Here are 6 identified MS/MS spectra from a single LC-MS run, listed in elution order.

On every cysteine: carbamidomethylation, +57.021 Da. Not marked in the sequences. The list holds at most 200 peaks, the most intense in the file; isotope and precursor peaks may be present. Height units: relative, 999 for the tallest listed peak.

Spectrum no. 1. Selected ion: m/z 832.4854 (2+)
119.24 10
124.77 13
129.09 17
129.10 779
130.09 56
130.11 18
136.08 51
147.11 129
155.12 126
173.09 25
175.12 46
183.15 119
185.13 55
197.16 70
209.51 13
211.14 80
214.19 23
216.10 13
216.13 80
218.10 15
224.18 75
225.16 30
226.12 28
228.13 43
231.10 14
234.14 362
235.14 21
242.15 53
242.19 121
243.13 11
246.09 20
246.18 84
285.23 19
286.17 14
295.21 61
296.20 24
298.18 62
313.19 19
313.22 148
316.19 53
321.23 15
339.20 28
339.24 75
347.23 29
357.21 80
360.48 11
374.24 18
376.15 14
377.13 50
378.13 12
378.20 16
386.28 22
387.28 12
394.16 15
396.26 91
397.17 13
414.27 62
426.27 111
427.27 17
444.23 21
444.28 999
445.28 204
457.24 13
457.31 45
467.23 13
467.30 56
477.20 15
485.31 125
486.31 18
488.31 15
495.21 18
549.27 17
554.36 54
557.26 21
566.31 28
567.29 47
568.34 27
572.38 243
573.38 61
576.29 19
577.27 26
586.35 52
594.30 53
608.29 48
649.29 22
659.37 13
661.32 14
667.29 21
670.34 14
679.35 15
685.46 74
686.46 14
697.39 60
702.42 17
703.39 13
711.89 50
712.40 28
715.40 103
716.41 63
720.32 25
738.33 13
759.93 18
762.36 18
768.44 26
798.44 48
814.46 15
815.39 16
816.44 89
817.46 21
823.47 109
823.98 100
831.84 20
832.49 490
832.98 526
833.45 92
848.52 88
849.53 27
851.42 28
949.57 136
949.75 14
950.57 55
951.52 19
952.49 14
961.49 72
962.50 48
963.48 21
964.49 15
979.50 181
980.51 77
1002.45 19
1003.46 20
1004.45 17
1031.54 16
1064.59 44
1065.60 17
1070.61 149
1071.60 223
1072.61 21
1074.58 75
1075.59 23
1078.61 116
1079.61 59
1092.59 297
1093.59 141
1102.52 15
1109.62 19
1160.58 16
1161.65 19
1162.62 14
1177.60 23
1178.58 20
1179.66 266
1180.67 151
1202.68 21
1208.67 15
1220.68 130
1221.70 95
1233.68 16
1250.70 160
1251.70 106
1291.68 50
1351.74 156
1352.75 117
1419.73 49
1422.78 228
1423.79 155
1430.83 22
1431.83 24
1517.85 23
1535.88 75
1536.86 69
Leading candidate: KLATATETYIKPISK
Certainty: 99%
Other possibilities: none close
Protein: Unconventional myosin-Va (Myo5a, Q99104) | Neutral mass: 1662.956 Da | Order taken from the database: none
Marked peaks: 147.11 = y1 | 234.14 = y2 | 347.23 = y3 | 444.28 = y4 | 572.38 = y5 | 685.46 = y6 | 848.52 = y7 | 949.57 = y8 | 1078.61 = y9 | 1179.66 = y10 | 1250.70 = y11 | 1351.74 = y12 | 1422.78 = y13 | 711.89 = y13(2+) | 1535.88 = y14 | 768.44 = y14(2+) | 242.19 = b2 | 313.22 = b3 | 414.27 = b4 | 485.31 = b5 | 586.35 = b6 | 715.40 = b7 | 816.44 = b8 | 979.50 = b9 | 1092.59 = b10 | 1220.68 = b11 | 659.37 = b12(2+) | 1430.83 = b13 | 1517.85 = b14 | 129.10 = y1-H2O | 130.09 = y1-NH3 | 216.13 = y2-H2O | 426.27 = y4-H2O | 554.36 = y5-H2O | 1161.65 = y10-H2O | 1162.62 = y10-NH3 | 1233.68 = y11-NH3 | 703.39 = y13-NH3(2+) | 759.93 = y14-NH3(2+) | 224.18 = b2-H2O | 225.16 = b2-NH3 | 295.21 = b3-H2O | 296.20 = b3-NH3 | 396.26 = b4-H2O | 467.30 = b5-H2O | 568.34 = b6-H2O | 697.39 = b7-H2O | 798.44 = b8-H2O | 961.49 = b9-H2O | 1074.58 = b10-H2O | 1202.68 = b11-H2O | 214.19 = a2 | 285.23 = a3 | 386.28 = a4 | 457.31 = a5 | 1064.59 = a10 | 823.47 = parent-H2O(2+) | 173.09 = internal AT | 183.15 = internal PI-CO | 185.13 = internal LA | 211.14 = internal PI | 231.10 = internal TE | 286.17 = internal LAT | 298.18 = internal PIS | 339.24 = internal IKP | 357.21 = internal LATA | 376.15 = internal ETY-H2O | 378.20 = internal TYI | 394.16 = internal ETY | 495.21 = internal TETY | 136.08 = imm(Y) | 130.11 = y1-H2O isotope | 427.27 = y4-H2O isotope | 445.28 = y4 isotope | 486.31 = b5 isotope | 573.38 = y5 isotope | 686.46 = y6 isotope | 712.40 = y13(2+) isotope | 823.98 = parent-H2O(2+) isotope | 849.53 = y7 isotope | 950.57 = y8 isotope | 962.50 = b9-H2O isotope | 980.51 = b9 isotope | 1075.59 = b10-H2O isotope | 1079.61 = y9 isotope | 1093.59 = b10 isotope | 1180.67 = y10 isotope | 1251.70 = y11 isotope | 1352.75 = y12 isotope | 1423.79 = y13 isotope | 1431.83 = b13 isotope

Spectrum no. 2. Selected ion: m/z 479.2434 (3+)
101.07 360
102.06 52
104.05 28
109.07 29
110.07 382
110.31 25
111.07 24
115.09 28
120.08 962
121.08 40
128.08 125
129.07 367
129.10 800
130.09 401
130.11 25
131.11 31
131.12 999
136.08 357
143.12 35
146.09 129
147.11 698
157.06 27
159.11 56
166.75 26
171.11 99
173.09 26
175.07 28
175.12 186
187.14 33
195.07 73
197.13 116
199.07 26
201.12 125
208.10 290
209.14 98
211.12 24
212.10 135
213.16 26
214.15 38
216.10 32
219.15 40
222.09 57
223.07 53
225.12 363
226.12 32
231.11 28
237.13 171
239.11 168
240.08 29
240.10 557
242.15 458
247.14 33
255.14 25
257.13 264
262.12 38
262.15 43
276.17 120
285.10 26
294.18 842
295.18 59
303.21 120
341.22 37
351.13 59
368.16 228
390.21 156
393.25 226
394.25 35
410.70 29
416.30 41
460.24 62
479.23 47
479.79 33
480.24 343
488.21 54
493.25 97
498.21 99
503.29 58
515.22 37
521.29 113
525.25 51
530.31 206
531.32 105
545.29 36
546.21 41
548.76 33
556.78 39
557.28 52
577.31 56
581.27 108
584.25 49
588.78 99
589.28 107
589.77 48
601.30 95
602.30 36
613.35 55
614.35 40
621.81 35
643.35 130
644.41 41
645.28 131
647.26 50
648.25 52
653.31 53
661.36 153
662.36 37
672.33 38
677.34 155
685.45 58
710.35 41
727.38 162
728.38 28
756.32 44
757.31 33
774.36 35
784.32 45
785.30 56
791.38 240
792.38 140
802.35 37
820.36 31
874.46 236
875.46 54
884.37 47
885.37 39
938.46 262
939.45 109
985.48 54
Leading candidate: LQQQFNM[Oxidation]HVFK
Certainty: 99%
Other possibilities: none close
Protein: Unconventional myosin-Va (Myo5a, Q99104) | Neutral mass: 1434.708 Da | Order taken from the database: L1-Q2
Marked peaks: 147.11 = y1 | 294.18 = y2 | 393.25 = y3 | 197.13 = y3(2+) | 530.31 = y4 | 677.34 = y5 | 791.38 = y6 | 938.46 = y7 | 242.15 = b2 | 129.10 = y1-H2O | 130.09 = y1-NH3 | 276.17 = y2-H2O | 613.35 = y5-CH4SO | 774.36 = y6-NH3 | 874.46 = y7-CH4SO | 525.25 = y8-NH3(2+) | 589.28 = y9-NH3(2+) | 653.31 = y10-NH3(2+) | 225.12 = b2-NH3 | 214.15 = a2 | 498.21 = internal NM[Oxidation]HV | 546.21 = internal FNM[Oxidation]H | 101.07 = imm(Q) | 104.05 = imm(M) | 110.07 = imm(H) | 120.08 = imm(F) | 111.07 = imm(H) isotope | 121.08 = imm(F) isotope | 130.11 = y1-H2O isotope | 226.12 = b2-NH3 isotope | 295.18 = y2 isotope | 394.25 = y3 isotope | 614.35 = y5-CH4SO isotope | 875.46 = y7-CH4SO isotope

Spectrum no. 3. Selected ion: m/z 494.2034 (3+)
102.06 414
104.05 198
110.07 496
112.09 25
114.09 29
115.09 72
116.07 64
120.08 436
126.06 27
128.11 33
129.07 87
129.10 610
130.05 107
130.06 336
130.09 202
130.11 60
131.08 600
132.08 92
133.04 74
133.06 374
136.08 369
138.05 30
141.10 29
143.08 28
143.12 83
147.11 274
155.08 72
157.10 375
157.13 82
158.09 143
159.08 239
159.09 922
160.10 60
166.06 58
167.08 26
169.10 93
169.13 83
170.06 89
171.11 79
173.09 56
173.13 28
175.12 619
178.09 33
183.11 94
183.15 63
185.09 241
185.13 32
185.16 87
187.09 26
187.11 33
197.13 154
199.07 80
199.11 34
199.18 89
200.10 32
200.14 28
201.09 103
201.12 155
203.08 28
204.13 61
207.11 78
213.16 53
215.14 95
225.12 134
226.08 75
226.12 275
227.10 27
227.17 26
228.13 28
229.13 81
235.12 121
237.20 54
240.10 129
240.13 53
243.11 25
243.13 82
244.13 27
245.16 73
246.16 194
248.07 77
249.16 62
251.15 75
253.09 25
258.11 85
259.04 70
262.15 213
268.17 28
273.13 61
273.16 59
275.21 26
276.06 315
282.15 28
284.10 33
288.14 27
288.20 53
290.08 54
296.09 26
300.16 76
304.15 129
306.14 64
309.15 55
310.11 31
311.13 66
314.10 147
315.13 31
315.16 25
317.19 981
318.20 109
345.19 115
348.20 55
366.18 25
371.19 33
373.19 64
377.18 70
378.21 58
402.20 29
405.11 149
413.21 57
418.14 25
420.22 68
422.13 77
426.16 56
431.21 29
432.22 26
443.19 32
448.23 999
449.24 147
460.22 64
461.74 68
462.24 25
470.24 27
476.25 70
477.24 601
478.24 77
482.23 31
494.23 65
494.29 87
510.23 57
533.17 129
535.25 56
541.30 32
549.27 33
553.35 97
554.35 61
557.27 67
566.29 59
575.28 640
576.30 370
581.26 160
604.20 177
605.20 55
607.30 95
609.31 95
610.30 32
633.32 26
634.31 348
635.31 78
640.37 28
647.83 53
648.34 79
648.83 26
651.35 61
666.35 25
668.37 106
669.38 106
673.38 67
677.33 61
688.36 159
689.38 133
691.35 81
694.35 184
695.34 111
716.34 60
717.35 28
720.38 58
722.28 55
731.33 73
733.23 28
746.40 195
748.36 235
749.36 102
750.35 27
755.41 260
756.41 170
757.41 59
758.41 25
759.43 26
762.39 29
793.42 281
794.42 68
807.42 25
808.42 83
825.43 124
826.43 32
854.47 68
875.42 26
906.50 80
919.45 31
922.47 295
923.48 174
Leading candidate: DCEQAENWMAAR
Certainty: 99%
Other possibilities: none close
Protein: Spectrin alpha chain, non-erythrocytic 1 (Sptan1, P16546) | Neutral mass: 1479.588 Da | Order taken from the database: D1-C2
Marked peaks: 175.12 = y1 | 246.16 = y2 | 317.19 = y3 | 448.23 = y4 | 634.31 = y5 | 748.36 = y6 | 276.06 = b2 | 405.11 = b3 | 533.17 = b4 | 604.20 = b5 | 158.09 = y1-NH3 | 229.13 = y2-NH3 | 300.16 = y3-NH3 | 431.21 = y4-NH3 | 309.15 = y5-NH3(2+) | 731.33 = y6-NH3 | 248.07 = a2 | 315.13 = internal AEN | 418.14 = internal CEQ | 443.19 = internal QAEN | 102.06 = imm(E) | 104.05 = imm(M) | 112.09 = imm(R-NH3) | 133.04 = imm(C(cam)) | 159.09 = imm(W) | 160.10 = imm(W) isotope | 318.20 = y3 isotope | 449.24 = y4 isotope | 605.20 = b5 isotope | 635.31 = y5 isotope | 749.36 = y6 isotope | 750.35 = y6 2nd isotope

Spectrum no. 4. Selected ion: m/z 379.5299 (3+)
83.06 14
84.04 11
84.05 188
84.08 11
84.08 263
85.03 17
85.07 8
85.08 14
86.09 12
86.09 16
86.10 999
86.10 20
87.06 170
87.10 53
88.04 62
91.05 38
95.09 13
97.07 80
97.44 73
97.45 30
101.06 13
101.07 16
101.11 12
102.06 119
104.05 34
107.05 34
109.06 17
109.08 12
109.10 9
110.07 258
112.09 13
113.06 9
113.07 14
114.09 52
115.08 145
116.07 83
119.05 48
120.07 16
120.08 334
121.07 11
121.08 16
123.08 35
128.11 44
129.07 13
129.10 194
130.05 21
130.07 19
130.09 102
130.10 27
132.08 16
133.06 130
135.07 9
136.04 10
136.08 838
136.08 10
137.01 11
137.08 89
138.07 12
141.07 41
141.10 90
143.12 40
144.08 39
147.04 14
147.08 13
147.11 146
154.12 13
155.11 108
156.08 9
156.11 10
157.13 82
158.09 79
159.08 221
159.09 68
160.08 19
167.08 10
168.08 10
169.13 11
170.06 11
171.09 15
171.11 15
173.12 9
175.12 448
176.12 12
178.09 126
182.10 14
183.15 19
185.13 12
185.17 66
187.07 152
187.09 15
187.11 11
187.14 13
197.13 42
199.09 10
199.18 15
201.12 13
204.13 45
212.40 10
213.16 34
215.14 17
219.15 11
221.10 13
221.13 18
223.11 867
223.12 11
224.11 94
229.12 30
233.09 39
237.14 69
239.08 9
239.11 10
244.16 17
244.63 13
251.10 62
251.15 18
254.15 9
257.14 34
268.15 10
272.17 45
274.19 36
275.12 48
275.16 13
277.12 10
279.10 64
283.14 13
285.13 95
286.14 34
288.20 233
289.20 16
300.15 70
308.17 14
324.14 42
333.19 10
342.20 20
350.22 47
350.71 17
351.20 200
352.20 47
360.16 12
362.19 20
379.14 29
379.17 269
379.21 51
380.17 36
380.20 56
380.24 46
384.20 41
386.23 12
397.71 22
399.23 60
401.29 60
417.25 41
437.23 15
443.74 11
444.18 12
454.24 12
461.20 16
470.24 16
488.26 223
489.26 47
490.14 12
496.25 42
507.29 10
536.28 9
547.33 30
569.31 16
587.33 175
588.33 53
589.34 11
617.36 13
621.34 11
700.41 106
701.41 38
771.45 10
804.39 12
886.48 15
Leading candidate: SYDALVHFGK
Certainty: 99%
Other possibilities: none close
Protein: Receptor expression-enhancing protein 1 (Reep1, Q8BGH4) | Neutral mass: 1135.568 Da | Order taken from the database: S1-Y2
Marked peaks: 147.11 = y1 | 204.13 = y2 | 351.20 = y3 | 488.26 = y4 | 244.63 = y4(2+) | 587.33 = y5 | 700.41 = y6 | 350.71 = y6(2+) | 771.45 = y7 | 386.23 = y7(2+) | 886.48 = y8 | 443.74 = y8(2+) | 251.10 = b2 | 129.10 = y1-H2O | 130.09 = y1-NH3 | 187.11 = y2-NH3 | 333.19 = y3-H2O | 233.09 = b2-H2O | 223.11 = a2 | 157.13 = internal AL-CO | 159.08 = internal DA-CO | 185.13 = internal AL | 185.17 = internal LV-CO | 187.07 = internal DA | 213.16 = internal LV | 237.14 = internal VH | 257.14 = internal HF-CO | 279.10 = internal YD | 285.13 = internal HF | 300.15 = internal DAL | 350.22 = internal LVH | 384.20 = internal VHF | 84.08 = imm(K-NH3) | 86.10 = imm(L/I) | 88.04 = imm(D) | 101.11 = imm(K) | 110.07 = imm(H) | 120.08 = imm(F) | 136.08 = imm(Y) | 85.08 = imm(K-NH3) isotope | 87.10 = imm(L/I) isotope | 121.08 = imm(F) isotope | 137.08 = imm(Y) isotope | 224.11 = a2 isotope | 286.14 = internal HF isotope | 352.20 = y3 isotope | 489.26 = y4 isotope | 588.33 = y5 isotope | 589.34 = y5 2nd isotope

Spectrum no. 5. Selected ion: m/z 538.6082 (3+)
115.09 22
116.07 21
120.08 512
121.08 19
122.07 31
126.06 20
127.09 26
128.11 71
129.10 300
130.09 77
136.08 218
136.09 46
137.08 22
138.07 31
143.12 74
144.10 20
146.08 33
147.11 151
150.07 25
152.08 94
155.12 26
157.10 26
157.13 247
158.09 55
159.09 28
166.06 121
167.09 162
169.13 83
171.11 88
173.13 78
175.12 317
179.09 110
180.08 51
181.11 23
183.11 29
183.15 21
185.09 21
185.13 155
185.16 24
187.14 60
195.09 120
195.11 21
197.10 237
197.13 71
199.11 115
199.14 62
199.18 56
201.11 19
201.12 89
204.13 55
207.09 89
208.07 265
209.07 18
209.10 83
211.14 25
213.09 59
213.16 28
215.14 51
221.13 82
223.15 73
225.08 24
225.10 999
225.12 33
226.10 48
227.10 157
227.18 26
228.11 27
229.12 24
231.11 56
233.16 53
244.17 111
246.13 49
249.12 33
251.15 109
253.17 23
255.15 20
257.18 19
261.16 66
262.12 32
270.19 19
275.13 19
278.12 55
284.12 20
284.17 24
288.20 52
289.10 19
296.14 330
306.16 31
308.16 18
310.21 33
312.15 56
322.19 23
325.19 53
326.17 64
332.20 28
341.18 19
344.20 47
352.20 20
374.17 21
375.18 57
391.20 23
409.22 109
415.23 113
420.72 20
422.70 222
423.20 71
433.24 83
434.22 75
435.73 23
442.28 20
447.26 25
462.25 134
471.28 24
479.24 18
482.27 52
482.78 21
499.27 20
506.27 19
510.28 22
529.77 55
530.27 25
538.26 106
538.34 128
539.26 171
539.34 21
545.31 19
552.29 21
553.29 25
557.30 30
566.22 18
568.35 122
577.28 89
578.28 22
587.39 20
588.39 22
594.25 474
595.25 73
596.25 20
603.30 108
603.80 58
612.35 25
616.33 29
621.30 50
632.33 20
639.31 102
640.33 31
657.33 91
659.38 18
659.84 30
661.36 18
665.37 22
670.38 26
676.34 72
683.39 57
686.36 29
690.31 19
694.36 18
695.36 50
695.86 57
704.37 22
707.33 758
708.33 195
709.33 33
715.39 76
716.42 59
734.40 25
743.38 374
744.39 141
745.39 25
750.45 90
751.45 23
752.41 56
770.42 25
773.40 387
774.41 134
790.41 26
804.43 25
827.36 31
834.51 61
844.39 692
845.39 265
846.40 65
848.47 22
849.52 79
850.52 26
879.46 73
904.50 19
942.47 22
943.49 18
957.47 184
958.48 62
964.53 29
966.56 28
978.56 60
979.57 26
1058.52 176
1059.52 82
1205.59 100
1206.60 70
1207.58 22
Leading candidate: SHAIFTIHLCQMR
Certainty: 99%
Other possibilities: none close
Protein: Kinesin-like protein KIF21B (Kif21b, Q9QXL1) | Neutral mass: 1612.803 Da | Order taken from the database: S1-H2
Marked peaks: 175.12 = y1 | 306.16 = y2 | 434.22 = y3 | 594.25 = y4 | 707.33 = y5 | 844.39 = y6 | 422.70 = y6(2+) | 957.47 = y7 | 479.24 = y7(2+) | 1058.52 = y8 | 529.77 = y8(2+) | 1205.59 = y9 | 603.30 = y9(2+) | 659.84 = y10(2+) | 695.36 = y11(2+) | 225.10 = b2 | 296.14 = b3 | 409.22 = b4 | 657.33 = b6 | 770.42 = b7 | 158.09 = y1-NH3 | 209.10 = y3-NH3(2+) | 690.31 = y5-NH3 | 827.36 = y6-NH3 | 686.36 = y11-H2O(2+) | 207.09 = b2-H2O | 278.12 = b3-H2O | 391.20 = b4-H2O | 752.41 = b7-H2O | 197.10 = a2 | 157.13 = internal AI-CO | 185.13 = internal AI | 187.14 = internal TI-CO | 197.13 = internal TI-H2O | 215.14 = internal TI | 221.13 = internal FT-CO | 223.15 = internal IH-CO | 231.11 = internal FT-H2O | 233.16 = internal IF-CO | 249.12 = internal FT | 251.15 = internal IH | 261.16 = internal IF | 289.10 = internal CQ | 322.19 = internal HAI | 332.20 = internal AIF | 352.20 = internal TIH | 433.24 = internal AIFT | 120.08 = imm(F) | 121.08 = imm(F) isotope | 226.10 = b2 isotope | 423.20 = y6(2+) isotope | 595.25 = y4 isotope | 596.25 = y4 2nd isotope | 603.80 = y9(2+) isotope | 695.86 = y11(2+) isotope | 708.33 = y5 isotope | 709.33 = y5 2nd isotope | 845.39 = y6 isotope | 846.40 = y6 2nd isotope | 958.48 = y7 isotope | 1059.52 = y8 isotope | 1206.60 = y9 isotope

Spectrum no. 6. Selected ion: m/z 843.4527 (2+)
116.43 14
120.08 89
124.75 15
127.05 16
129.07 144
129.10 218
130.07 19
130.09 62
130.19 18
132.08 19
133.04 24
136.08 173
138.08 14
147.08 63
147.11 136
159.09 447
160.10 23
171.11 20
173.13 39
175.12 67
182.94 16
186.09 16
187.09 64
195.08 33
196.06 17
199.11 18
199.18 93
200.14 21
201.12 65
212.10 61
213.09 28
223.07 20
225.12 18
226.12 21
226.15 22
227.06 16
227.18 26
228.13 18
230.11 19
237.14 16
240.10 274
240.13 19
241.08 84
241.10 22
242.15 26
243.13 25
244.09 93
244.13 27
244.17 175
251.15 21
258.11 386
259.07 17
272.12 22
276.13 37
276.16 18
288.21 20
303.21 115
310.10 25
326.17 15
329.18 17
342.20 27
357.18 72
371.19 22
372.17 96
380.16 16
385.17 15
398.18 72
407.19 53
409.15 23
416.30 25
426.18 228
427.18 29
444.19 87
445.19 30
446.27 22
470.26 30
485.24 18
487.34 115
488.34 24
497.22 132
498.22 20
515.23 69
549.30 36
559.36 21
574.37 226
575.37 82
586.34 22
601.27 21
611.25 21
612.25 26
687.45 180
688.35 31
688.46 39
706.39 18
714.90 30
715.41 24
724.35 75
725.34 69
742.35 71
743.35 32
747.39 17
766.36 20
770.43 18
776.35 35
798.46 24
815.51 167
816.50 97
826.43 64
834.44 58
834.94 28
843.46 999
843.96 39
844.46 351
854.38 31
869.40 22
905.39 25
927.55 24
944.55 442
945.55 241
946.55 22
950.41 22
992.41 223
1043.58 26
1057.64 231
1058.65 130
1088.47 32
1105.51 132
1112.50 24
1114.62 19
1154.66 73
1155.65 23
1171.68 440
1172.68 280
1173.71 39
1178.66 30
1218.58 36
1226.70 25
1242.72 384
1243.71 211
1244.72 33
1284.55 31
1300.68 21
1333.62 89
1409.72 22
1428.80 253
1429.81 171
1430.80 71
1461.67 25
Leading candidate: EQWANLEQLSAIRK
Certainty: 99%
Other possibilities: none close
Protein: Spectrin beta chain, non-erythrocytic 1 (Sptbn1, Q62261) | Neutral mass: 1684.891 Da | Order taken from the database: E1-Q2
Marked peaks: 147.11 = y1 | 303.21 = y2 | 416.30 = y3 | 487.34 = y4 | 574.37 = y5 | 687.45 = y6 | 815.51 = y7 | 944.55 = y8 | 1057.64 = y9 | 1171.68 = y10 | 586.34 = y10(2+) | 1242.72 = y11 | 1428.80 = y12 | 714.90 = y12(2+) | 258.11 = b2 | 444.19 = b3 | 515.23 = b4 | 742.35 = b6 | 129.10 = y1-H2O | 130.09 = y1-NH3 | 1154.66 = y10-NH3 | 706.39 = y12-NH3(2+) | 770.43 = y13-NH3(2+) | 240.10 = b2-H2O | 241.08 = b2-NH3 | 426.18 = b3-H2O | 497.22 = b4-H2O | 611.25 = b5-H2O | 724.35 = b6-H2O | 854.38 = b7-NH3 | 230.11 = a2 | 834.44 = parent-H2O(2+) | 843.46 = parent(2+) | 173.13 = internal LS-CO | 186.09 = internal AN | 200.14 = internal NL-CO | 201.12 = internal LS | 225.12 = internal LE-H2O | 228.13 = internal NL | 242.15 = internal QL | 243.13 = internal LE | 329.18 = internal QLS | 357.18 = internal NLE | 371.19 = internal LEQ | 372.17 = internal WAN | 159.09 = imm(W) | 160.10 = imm(W) isotope | 241.10 = b2-H2O isotope | 427.18 = b3-H2O isotope | 445.19 = b3 isotope | 488.34 = y4 isotope | 498.22 = b4-H2O isotope | 575.37 = y5 isotope | 688.46 = y6 isotope | 715.41 = y12(2+) isotope | 725.34 = b6-H2O isotope | 743.35 = b6 isotope | 834.94 = parent-H2O(2+) isotope | 843.96 = parent(2+) isotope | 945.55 = y8 isotope | 946.55 = y8 2nd isotope | 1172.68 = y10 isotope | 1243.71 = y11 isotope | 1244.72 = y11 2nd isotope | 1429.81 = y12 isotope

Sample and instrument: organism=Mus musculus. The study asks whether activated Gαo directly binds effector proteins in the brain. Gαo complexes were immunopurified from mouse brain lysates pretreated with GDP or GTPγS, with control IgG immunoprecipitations as negative controls, in triplicate, and analysed by LC-MS/MS to find proteins enriched with active Gαo. Recorded for this sample: material: whole brain lysate immunoprecipitate; treatment: anti-Gαo IP, GDP; dose: 100 µM nucleotide; extract: gel plug in-gel tryptic digest. Protease for the digest: trypsin. Precursors were fragmented using HCD; instrument: Q Exactive Plus.